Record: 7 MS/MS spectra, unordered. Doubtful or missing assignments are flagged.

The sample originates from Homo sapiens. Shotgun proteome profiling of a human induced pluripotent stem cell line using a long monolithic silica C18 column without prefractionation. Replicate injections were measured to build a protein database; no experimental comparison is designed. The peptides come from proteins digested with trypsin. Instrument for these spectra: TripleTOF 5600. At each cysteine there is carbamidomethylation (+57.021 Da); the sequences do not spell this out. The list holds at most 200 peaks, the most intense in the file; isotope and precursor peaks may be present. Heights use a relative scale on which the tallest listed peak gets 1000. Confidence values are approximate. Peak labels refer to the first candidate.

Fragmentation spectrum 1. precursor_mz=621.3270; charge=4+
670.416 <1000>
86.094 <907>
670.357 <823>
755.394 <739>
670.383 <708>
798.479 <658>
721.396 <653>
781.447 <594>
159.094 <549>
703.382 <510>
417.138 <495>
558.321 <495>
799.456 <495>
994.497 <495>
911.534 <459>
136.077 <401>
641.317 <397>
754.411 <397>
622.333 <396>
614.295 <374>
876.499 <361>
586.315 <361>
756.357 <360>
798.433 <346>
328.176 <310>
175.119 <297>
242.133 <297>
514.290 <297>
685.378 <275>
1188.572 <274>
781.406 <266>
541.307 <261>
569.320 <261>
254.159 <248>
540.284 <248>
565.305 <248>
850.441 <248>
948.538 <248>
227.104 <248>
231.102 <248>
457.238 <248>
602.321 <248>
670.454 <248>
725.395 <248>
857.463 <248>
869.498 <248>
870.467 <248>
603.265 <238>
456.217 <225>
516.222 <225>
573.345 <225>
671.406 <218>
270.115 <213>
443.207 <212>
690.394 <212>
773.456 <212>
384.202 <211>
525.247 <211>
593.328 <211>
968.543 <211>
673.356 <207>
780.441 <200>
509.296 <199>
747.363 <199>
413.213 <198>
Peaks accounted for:
175.12 → y1 +R
573.35 → y5
670.38 → y6 +P
798.43 → y7 +Q
911.53 → y8 +I
586.32 → b6
673.36 → b7 +S
1188.57 → b11
780.44 → y7-H2O
781.41 → y7-NH3
456.22 → b5-NH3
754.41 → b8-H2O
755.39 → b8-NH3
86.09 → imm(L/I)
159.09 → imm(W)
Candidate: TGSINISVWDDVGNLIQPGDIIR
Estimated confidence: very likely
Elemental formula: C109H176N30O36
Source protein: SOSS complex subunit B1 (NABP2, Q9BQ15)

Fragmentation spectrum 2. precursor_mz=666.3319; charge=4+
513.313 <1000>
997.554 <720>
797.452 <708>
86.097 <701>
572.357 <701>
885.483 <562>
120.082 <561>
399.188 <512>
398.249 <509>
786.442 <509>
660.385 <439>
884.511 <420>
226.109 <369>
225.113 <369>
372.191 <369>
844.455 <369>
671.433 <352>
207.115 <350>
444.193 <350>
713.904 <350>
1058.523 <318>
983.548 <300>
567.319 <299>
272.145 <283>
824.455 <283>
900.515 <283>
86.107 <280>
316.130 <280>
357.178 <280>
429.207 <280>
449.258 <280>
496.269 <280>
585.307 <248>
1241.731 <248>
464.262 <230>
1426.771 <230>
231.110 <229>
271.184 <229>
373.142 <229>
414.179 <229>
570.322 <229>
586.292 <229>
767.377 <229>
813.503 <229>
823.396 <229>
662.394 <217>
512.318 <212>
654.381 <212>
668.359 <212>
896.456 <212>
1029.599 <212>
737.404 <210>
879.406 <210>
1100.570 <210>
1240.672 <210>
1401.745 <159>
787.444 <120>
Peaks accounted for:
513.31 → y4
660.39 → y5 +F
797.45 → y6 +H
997.55 → y8 +LS
357.18 → b3 +LQD
398.25 → y3-H2O
86.10 → imm(L/I)
120.08 → imm(F)
Candidate: LQDSFCSGQTLWELLSHFPQIR
Estimated confidence: toss-up

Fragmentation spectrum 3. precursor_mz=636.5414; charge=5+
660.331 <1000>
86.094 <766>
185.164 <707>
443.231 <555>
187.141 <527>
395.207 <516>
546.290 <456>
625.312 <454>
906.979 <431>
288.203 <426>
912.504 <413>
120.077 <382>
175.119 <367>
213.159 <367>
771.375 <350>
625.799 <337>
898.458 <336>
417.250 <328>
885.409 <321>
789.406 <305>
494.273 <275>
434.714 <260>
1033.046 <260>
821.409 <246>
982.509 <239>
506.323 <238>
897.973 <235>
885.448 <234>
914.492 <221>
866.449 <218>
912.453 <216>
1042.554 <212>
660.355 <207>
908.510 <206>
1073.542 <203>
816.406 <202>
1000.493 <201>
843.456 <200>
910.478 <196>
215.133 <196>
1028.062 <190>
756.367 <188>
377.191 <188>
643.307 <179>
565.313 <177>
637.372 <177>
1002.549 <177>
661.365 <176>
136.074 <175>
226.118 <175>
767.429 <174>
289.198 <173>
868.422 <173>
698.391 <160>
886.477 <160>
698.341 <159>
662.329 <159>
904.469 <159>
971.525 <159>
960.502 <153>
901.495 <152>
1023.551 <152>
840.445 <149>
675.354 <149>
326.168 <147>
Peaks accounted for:
175.12 → y1 +R
288.20 → y2 +I
417.25 → y3 +E
546.29 → y4 +E
660.33 → y5 +N
885.45 → y7 +PQ
443.23 → y7^2+
840.45 → y14^2+
897.97 → y15^2+ +D
213.16 → b2 +VL
643.31 → y5-NH3
771.38 → y6-NH3
868.42 → y7-NH3
434.71 → y7-NH3^2+
185.16 → a2
86.09 → imm(L/I)
Candidate: VLTLSERPLDFLDLERPPTTPQNEEIR
Estimated confidence: very likely
Elemental formula: C140H228N38O46
Source protein: Mitochondrial fission factor (MFF, Q9GZY8)

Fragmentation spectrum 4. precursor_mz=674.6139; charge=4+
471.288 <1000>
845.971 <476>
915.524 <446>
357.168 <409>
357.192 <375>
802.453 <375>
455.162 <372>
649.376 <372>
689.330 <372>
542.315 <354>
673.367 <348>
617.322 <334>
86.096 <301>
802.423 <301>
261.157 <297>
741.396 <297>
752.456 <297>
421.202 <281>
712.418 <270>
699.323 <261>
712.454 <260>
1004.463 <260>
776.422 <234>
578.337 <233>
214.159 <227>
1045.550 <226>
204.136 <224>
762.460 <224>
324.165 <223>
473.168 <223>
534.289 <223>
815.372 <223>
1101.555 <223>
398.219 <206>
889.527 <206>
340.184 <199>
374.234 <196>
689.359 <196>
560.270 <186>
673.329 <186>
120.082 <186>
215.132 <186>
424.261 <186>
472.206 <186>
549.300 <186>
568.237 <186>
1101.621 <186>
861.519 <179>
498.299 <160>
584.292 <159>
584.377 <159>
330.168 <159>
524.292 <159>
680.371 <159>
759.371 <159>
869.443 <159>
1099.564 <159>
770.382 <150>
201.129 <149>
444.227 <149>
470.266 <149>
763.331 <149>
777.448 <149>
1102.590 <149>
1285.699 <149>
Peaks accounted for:
204.14 → y2 +GK
261.16 → y3 +G
374.23 → y4 +L
471.29 → y5 +P
584.38 → y6 +L
1285.70 → y12
741.40 → y14^2+ +PV
330.17 → b3 +ESL
542.32 → b5 +VL
752.46 → b7 +PI
915.52 → b8 +Y
560.27 → internal PIYEG
86.10 → imm(L/I)
Candidate: ESLVLPIYEGIPVLNCWGALPLGGK
Estimated confidence: very likely
Elemental formula: C126H199N29O34S
Source protein: Actin-related protein 10 (ACTR10, Q9NZ32)

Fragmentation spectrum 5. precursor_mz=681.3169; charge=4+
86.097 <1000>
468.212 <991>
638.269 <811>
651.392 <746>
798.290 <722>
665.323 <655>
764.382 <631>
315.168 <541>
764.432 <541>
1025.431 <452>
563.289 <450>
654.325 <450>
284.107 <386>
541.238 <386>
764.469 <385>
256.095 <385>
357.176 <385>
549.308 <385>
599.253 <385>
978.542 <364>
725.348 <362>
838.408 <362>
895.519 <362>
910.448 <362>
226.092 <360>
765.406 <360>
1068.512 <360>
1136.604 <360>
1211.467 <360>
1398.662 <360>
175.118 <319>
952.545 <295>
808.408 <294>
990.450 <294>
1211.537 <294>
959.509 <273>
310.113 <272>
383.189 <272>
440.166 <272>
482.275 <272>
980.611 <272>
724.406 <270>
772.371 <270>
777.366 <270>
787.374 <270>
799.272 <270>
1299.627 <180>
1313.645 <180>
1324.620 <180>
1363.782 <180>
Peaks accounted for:
175.12 → y1 +R
638.27 → y5
798.29 → y6 +C
1025.43 → y8 +NI
315.17 → b3 +NSI
1299.63 → b12
1398.66 → b13 +V
541.24 → b5-NH3
654.33 → b6-NH3
725.35 → b7-NH3
838.41 → b8-H2O
1068.51 → b10-H2O
357.18 → internal IEN
86.10 → imm(L/I)
Candidate: NSIENIANETVNVLWNICECSSR
Estimated confidence: very likely
Elemental formula: C112H180N34O41S2
Source protein: HEAT repeat-containing protein 3 (HEATR3, Q7Z4Q2)

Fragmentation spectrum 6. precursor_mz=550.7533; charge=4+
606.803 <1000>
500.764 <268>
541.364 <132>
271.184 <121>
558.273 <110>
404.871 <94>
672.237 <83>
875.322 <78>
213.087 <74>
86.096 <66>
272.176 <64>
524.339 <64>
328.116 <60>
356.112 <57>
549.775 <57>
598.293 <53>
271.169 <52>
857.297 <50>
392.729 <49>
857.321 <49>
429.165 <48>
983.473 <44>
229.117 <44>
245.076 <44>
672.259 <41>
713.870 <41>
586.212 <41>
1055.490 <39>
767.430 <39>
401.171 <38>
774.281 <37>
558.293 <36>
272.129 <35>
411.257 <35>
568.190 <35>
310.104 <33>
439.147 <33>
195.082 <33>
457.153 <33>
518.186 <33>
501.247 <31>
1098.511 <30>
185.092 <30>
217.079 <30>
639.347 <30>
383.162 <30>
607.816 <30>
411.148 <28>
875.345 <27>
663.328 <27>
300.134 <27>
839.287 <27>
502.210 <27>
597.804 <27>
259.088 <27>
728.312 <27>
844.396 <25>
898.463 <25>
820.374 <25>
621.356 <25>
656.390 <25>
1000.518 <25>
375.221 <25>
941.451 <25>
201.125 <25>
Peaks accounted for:
272.18 → y2 +PR
541.36 → y4 +IR
271.18 → y4^2+
656.39 → y5 +D
392.73 → y6^2+ +Q
1000.52 → y8 +SE
500.76 → y8^2+
558.27 → y9^2+ +D
606.80 → y10^2+ +P
404.87 → y10^3+
713.87 → y12^2+ +TI
272.13 → b3 +GDV
401.17 → b4 +E
774.28 → b7 +EDE
875.32 → b8 +T
524.34 → y4-NH3
639.35 → y5-NH3
767.43 → y6-NH3
983.47 → y8-NH3
1098.51 → y9-NH3
597.80 → y10-H2O^2+
598.29 → y10-NH3^2+
383.16 → b4-H2O
857.32 → b8-H2O
185.09 → internal PD-CO
213.09 → internal PD
245.08 → internal ED
429.17 → internal PDSE
86.10 → imm(L/I)
Candidate: GDVEEDETIPDSEQDIRPR
Estimated confidence: near certain
Elemental formula: C89H142N26O39
Source protein: Transportin-1 (TNPO1, Q92973)

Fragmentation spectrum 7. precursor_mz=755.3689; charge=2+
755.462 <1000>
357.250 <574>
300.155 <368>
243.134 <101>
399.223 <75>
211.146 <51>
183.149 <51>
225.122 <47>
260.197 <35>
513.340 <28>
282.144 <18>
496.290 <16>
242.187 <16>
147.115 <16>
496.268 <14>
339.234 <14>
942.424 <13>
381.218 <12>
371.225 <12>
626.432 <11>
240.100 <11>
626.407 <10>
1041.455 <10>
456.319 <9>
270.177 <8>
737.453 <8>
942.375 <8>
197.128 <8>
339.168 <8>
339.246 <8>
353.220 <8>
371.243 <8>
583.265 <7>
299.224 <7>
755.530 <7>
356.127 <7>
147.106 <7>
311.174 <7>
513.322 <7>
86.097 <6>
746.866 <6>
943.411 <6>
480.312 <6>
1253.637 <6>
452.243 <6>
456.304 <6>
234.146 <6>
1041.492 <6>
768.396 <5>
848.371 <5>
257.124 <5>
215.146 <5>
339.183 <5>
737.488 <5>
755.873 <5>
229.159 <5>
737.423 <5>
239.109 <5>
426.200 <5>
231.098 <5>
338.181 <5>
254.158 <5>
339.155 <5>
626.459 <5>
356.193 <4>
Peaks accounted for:
147.12 → y1 +K
234.15 → y2 +S
583.27 → y5 +SFD
942.42 → y8 +TEE
1041.46 → y9 +V
1253.64 → y11 +VL
257.12 → b2 +QQ
356.19 → b3 +V
240.10 → b2-NH3
338.18 → b3-H2O
339.17 → b3-NH3
452.24 → b4-NH3
746.87 → parent-NH3^2+
86.10 → imm(L/I)
Candidate: QQVLVTEESFDSK
Estimated confidence: very likely
Elemental formula: C65H104N16O25
Source protein: Threonylcarbamoyladenosine tRNA methylthiotransferase (CDKAL1, Q5VV42)